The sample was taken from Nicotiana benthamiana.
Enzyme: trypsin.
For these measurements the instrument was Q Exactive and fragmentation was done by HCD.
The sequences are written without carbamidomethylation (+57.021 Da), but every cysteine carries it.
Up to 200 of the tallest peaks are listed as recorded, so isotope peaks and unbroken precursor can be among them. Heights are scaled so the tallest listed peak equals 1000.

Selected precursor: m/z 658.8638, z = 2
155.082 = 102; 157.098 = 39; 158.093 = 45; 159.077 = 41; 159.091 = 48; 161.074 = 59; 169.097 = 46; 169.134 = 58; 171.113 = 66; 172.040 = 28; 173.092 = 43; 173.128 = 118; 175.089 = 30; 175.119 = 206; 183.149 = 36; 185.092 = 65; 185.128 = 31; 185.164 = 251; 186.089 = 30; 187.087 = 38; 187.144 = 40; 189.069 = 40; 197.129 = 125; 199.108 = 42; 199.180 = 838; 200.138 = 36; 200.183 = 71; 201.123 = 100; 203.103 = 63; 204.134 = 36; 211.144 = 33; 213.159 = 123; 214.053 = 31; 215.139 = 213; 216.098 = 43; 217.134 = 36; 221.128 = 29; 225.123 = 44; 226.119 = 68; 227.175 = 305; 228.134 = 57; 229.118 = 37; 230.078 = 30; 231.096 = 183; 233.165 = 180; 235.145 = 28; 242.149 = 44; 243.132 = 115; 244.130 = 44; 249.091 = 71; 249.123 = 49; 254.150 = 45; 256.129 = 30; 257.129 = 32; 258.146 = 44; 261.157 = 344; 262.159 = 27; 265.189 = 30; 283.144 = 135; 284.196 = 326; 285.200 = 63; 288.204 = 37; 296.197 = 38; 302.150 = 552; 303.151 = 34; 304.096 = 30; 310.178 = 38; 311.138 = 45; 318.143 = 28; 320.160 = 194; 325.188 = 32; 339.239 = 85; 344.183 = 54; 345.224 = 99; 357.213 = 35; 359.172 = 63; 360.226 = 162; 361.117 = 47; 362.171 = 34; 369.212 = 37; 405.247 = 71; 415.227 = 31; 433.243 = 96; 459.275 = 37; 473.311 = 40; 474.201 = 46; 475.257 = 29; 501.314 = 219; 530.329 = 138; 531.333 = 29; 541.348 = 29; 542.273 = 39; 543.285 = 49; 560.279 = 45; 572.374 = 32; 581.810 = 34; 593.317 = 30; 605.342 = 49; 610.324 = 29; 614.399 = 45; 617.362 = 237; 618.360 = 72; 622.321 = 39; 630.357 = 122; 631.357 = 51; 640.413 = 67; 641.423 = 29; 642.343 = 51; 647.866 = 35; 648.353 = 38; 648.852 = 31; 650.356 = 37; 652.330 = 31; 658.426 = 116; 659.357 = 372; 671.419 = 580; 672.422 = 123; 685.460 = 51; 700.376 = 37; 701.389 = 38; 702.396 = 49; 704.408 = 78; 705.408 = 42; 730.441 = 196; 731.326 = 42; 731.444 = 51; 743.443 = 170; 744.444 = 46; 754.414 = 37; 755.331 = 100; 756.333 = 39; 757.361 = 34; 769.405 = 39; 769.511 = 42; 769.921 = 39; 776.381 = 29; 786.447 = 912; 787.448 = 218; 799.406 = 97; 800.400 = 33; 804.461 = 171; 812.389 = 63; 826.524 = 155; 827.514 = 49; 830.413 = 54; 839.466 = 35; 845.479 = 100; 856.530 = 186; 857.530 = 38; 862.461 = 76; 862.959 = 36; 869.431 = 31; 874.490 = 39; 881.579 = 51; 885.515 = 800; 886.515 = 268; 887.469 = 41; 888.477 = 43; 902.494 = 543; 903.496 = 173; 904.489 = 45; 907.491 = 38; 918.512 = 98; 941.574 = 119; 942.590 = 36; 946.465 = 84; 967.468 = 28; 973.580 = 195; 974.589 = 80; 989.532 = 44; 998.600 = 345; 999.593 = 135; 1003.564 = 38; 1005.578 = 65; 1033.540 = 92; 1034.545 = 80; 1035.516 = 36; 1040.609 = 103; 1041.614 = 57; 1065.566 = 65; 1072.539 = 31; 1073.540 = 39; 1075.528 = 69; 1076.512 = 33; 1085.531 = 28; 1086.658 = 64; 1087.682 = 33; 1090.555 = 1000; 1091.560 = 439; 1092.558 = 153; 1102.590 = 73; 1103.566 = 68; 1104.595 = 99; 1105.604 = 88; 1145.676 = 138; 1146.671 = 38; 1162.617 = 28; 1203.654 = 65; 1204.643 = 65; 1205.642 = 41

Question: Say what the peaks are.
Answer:
- y2, 261.157
- y3, 360.226
- y4, 473.311
- y5, 530.329
- y6, 617.362
- y7, 730.441
- y8, 845.479
- y9, 902.494
- y10, 1033.540
- y11, 1090.555
- y12, 1203.654
- b2, 227.175
- b3, 284.196
- b7, 700.376
- y2-NH3, 244.130
- y7-NH3^2, 357.213
- y11-H2O, 1072.539
- y11-NH3, 1073.540
- y12-H2O^2, 593.317
- b8-H2O, 769.405
- a2, 199.180
- prec-NH3^2, 650.356
- int LSG, 258.146
- int MGD, 304.096
- int LGMG, 359.172
- int GMGD, 361.117
- a2+i, 200.183
- y2+i, 262.159
- b3+i, 285.200
- y5+i, 531.333
- y6+i, 618.360
- y7+i, 731.444
- y9+i, 903.496
- y10+i, 1034.545
- y11+i, 1091.560
- y11+2i, 1092.558

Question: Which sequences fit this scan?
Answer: LLGMGDLSGLVNK - very strong